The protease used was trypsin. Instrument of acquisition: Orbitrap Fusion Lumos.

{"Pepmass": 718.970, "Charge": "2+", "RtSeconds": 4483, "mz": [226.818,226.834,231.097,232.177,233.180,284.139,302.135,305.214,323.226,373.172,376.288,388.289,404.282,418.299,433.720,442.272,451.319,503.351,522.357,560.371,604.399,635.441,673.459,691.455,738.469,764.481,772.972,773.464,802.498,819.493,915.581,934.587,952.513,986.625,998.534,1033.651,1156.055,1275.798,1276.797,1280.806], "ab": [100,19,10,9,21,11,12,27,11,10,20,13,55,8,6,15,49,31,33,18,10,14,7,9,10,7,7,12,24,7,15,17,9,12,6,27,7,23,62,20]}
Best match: (+304.21)-VVGLELAK(+304.21)
Estimated confidence: very high
Mods: a TMTpro tag on the N-terminus and a TMTpro tag on K8
Elemental formula: C54[13C]14H119N11[15N]4O17
Monoisotopic mass: 1435.9259 Da
Order taken from the database: none
Marked peaks:
- intact tag, 305.21
- a1+, 376.29
- b1+, 404.28
- y1+, 451.32
- b2+, 503.35
- y2+, 522.36
- b3+, 560.37
- y3+, 635.44
- b4+, 673.46
- y4+, 764.48
- b5+, 802.50
- b6+, 915.58
- y6+, 934.59
- b7+, 986.63
- y7+, 1033.65